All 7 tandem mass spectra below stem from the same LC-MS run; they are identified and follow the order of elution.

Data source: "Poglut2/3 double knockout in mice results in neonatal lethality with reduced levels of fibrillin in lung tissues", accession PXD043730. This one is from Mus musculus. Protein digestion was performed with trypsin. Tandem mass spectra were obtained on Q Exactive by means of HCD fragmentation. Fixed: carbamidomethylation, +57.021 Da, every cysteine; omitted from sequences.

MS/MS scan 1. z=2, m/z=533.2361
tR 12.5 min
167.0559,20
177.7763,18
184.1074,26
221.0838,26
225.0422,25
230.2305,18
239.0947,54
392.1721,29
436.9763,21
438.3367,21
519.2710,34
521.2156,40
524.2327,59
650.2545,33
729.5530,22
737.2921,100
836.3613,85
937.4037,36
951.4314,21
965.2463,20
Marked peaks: y6 737.2921, y7 836.3613, precursor-H2O^2 524.2327, y4 521.2156, y8 937.4037, y5 650.2545, y3 392.1721
Proposed sequence: QTVSEEGCR (99%)
Molecular formula: C40H68N14O18S
Taxon: Mus musculus
Residues whose order the peaks leave open: G7-R9

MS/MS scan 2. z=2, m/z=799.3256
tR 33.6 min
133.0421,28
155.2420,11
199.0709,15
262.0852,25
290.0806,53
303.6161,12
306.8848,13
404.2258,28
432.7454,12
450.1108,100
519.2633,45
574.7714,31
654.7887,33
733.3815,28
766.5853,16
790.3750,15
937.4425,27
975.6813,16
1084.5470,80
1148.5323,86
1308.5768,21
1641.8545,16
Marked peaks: b3 450.1108, y11 1148.5323, b2 290.0806, y12^2 654.7887, y11^2 574.7714, y7 733.3815, y4 404.2258, a1 133.0421, y9 937.4425, a2 262.0852, y12 1308.5768
Proposed sequence: CECPNGM(ox)TLDATGR (90%)
Molecular formula: C60H100N20O25S3
Taxon: Mus musculus
Residues whose order the peaks leave open: C1-E2, P4-N5, G6-M7, T8-D10, A11-R14

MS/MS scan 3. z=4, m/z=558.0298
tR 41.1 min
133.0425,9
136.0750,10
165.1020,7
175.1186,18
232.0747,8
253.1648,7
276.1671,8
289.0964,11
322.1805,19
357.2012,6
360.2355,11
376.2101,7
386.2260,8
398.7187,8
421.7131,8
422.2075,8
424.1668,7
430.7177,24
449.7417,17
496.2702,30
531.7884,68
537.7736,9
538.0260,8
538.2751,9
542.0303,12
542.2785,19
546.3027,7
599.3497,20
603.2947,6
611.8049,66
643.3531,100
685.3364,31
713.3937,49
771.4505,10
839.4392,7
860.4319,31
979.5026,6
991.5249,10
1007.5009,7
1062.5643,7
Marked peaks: y6 643.3531, y10^2 531.7884, y11^2 611.8049, b6 713.3937, b7 860.4319, y12^2 685.3364, y9^2 496.2702, b7^2 430.7177, b5 599.3497, y6^2 322.1805, precursor-CH4SO^4 isotope 542.2785, y1 175.1186, precursor-CH4SO^4 542.0303, internal-CAG 289.0964, y3 360.2355, immonium Y 136.0750, y9 991.5249, y7 771.4505, immonium C(cam) 133.0425, b7-NH3^2 422.2075, y7^2 386.2260, internal-CA 232.0747, b7-H2O^2 421.7131, y5 546.3027, b2-NH3 253.1648, b8 1007.5009, y10 1062.5643, b6^2 357.2012, y11-NH3^2 603.2947, a8 979.5026
Proposed sequence: IRITDNM(ox)FCAGYKPGEGKR (99%)
Molecular formula: C95H153N29O29S2
Taxon: Bos taurus
Residues whose order the peaks leave open: I1-D5, G11-Y12, G15-E16, G17-K18

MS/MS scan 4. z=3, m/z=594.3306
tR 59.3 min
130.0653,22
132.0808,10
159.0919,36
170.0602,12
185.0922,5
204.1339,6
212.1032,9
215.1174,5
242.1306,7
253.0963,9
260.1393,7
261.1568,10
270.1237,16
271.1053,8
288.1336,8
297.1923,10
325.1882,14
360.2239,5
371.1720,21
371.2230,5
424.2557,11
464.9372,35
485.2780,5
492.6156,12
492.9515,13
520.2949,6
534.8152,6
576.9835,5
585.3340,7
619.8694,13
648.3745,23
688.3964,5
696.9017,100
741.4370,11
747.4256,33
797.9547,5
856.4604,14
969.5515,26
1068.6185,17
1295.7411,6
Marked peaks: y14^2 696.9017, immonium W 159.0919, y14^3 464.9372, y15^2 747.4256, y9 969.5515, y13^2 648.3745, b3-H2O 371.1720, y10 1068.6185, b2-H2O 270.1237, internal-PQV 325.1882, y8 856.4604, y12^2 619.8694, y7 741.4370, internal-PGGLV 424.2557, y3 261.1568, internal-PGG 212.1032, b2 288.1336, a2 260.1393, y6 585.3340, y13 1295.7411, y10^2 534.8152, y2 204.1339, y16^2 797.9547, y4 360.2239, y14-NH3^2 688.3964, y7^2 371.2230, y9^2 485.2780
Proposed sequence: WTTPGGLVIDRPQVGGK (99%)
Molecular formula: C80H129N23O23
Taxon: Mus musculus
Residues whose order the peaks leave open: G6-L7, P12-Q13, G16-K17

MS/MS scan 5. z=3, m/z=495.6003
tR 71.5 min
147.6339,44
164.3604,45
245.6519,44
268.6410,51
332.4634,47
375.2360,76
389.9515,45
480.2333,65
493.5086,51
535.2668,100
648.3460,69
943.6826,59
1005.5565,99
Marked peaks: y4 535.2668, y8 1005.5565, y3 375.2360, y5 648.3460, b4 480.2333
Proposed sequence: GVWHPIFLCISR (90%)
Molecular formula: C70H105N19O15S
Taxon: Mus musculus
Residues whose order the peaks leave open: G1-H4, P5-F7, I10-R12

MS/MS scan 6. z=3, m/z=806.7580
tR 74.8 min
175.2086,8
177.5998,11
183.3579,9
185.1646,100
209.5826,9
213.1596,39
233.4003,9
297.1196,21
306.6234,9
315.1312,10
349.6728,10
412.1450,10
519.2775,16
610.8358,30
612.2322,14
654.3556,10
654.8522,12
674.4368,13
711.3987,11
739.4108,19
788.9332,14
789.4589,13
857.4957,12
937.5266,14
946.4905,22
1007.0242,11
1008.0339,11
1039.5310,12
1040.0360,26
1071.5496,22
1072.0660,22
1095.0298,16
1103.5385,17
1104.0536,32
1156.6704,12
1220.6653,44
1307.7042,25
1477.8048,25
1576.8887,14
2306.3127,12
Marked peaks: a2 185.1646, y9 1220.6653, b2 213.1596, y9^2 610.8358, y12 1477.8048, y10 1307.7042, y16^2 946.4905, y19-CH4SO^2 1071.5496, internal-EGQ-H2O 297.1196, y12^2 739.4108, y19^2 1103.5385, y19-NH3^2 1095.0298, y13^2 788.9332, y13 1576.8887, y7 937.5266, y10^2 isotope 654.8522, y9-CH4SO 1156.6704, internal-EGQ 315.1312, y10^2 654.3556
Proposed sequence: IVEGQDAEVGLSPWQVM(ox)LFRK (90%)
Molecular formula: C109H172N28O32S
Taxon: Bos taurus
Residues whose order the peaks leave open: I1-V2, E3-Q5, D6-E8, G10-L11, P13-W14, Q15-K21

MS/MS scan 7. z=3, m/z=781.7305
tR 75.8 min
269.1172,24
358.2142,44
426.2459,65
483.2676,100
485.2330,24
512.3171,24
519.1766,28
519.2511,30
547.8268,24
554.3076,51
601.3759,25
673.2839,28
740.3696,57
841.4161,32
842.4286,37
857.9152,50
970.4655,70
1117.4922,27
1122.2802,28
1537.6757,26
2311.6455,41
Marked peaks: y5 483.2676, y10 970.4655, y4 426.2459, y8 740.3696, y6 554.3076, y18^2 857.9152, internal-LPF 358.2142, y9 841.4161, y11 1117.4922, internal-PGSSGV 485.2330
Proposed sequence: TGLPFLPGSSGVIM(ox)ETGEAGPPGR (90%)
Molecular formula: C102H163N27O34S
Taxon: Mus musculus
Residues whose order the peaks leave open: T1-L6, P7-I13, G17-E18, P21-R24